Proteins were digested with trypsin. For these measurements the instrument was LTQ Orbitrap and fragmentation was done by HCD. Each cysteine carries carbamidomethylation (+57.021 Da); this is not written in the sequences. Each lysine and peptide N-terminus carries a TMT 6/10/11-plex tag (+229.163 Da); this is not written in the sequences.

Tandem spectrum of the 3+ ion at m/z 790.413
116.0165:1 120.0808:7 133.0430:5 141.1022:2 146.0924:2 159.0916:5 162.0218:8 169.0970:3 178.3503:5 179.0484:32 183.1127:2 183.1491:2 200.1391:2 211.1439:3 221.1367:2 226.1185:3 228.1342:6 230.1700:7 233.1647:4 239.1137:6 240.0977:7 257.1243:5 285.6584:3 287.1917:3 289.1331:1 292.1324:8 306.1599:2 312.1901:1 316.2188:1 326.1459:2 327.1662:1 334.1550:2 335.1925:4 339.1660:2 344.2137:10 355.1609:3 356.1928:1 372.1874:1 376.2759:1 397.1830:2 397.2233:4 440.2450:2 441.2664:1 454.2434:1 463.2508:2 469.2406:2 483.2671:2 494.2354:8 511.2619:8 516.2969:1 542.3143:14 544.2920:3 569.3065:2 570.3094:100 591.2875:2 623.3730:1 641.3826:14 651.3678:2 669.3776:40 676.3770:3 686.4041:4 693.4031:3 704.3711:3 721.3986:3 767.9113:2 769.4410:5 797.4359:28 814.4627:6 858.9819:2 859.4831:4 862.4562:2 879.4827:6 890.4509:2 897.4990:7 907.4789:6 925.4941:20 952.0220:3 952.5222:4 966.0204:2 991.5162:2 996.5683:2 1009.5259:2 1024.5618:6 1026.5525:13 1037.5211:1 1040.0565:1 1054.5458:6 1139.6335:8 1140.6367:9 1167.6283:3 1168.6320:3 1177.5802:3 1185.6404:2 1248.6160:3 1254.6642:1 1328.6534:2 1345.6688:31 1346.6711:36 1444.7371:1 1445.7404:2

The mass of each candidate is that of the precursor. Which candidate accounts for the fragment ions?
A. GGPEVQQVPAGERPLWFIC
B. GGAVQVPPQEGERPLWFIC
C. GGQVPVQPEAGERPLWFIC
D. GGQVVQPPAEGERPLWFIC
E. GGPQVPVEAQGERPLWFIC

A = GGPEVQQVPAGERPLWFIC.

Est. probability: 99%
Peaks accounted for: F immonium (120.0808) | C(cam) immonium (133.0430) | int PA-CO (141.1022) | W immonium (159.0916) | int PA (169.0970) | y1 (179.0484) | int PL-CO (183.1491) | int VQ-CO (200.1391) | int PL (211.1439) | int PAG (226.1185) | int VQ (228.1342) | intact tag (230.1700) | int QQ (257.1243) | b1 (287.1917) | y2 (292.1324) | int WF-CO (306.1599) | a2 (316.2188) | int WF (334.1550) | b2 (344.2137) | int PAGE (355.1609) | int VQQ (356.1928) | int PLW (397.2233) | b3 (441.2664) | int PAGER (511.2619) | a4 (542.3143) | int PLWF (544.2920) | b4 (570.3094) | a5 (641.3826) | b5-H2O (651.3678) | b5 (669.3776) | b13++ (767.9113) | a6 (769.4410) | b6 (797.4359) | a7 (897.4990) | b7-H2O (907.4789) | b7 (925.4941) | b16++ (966.0204) | y7 (991.5162) | a8 (996.5683) | b8 (1024.5618) | y9 (1177.5802) | y10 (1248.6160) | y11-NH3 (1328.6534) | y11 (1345.6688) | y11 iso1 (1346.6711) | y12 (1444.7371) | y12 iso1 (1445.7404)